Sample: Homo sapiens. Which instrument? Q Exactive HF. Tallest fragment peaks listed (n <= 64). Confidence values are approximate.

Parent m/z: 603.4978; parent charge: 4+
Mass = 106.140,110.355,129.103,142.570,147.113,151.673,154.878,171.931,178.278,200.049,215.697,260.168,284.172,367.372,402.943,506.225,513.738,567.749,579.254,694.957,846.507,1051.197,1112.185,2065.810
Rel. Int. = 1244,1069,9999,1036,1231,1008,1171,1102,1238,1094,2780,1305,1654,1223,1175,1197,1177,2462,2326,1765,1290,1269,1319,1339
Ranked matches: none found
Measured neutral mass: 2409.962 Da